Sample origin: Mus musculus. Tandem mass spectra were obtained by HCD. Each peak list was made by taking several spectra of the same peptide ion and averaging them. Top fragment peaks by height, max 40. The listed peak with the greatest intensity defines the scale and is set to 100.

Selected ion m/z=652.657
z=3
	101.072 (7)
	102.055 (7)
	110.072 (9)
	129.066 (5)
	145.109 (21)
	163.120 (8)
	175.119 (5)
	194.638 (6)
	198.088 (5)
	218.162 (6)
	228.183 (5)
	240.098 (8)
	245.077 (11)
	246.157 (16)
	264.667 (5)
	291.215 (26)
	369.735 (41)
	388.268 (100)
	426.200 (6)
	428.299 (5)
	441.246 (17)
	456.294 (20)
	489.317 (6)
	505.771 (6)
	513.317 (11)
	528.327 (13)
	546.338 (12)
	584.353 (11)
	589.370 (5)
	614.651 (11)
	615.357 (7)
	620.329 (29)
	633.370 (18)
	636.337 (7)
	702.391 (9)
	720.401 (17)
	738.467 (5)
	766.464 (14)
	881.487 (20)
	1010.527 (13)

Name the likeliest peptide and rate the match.
* [iTRAQ4plex]-TPLGAS[Phospho]LDEQSSGTPK[iTRAQ4plex] (near certain, 99%)

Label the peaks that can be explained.
101.072 = immonium Q, 102.055 = immonium E, 129.066 = int GA, 145.109 = whole tag, 194.638 = y2++, 218.162 = a1, 245.077 = int DE, 246.157 = b1, 264.667 = y4-H2O++, 291.215 = y1, 388.268 = y2, 428.299 = a3, 456.294 = b3, 489.317 = y3, 513.317 = b4, 528.327 = y4-H2O, 546.338 = y4, 584.353 = b5, 615.357 = y5-H2O, 633.370 = y5, 702.391 = y6-H2O, 720.401 = y6, 766.464 = b7-H3PO4, 881.487 = b8-H3PO4, 1010.527 = b9-H3PO4

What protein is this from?
Protein ITPRID2 (Itprid2, Q922B9), residues 85 to 100.

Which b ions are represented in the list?
b1, b3, b4 and b5.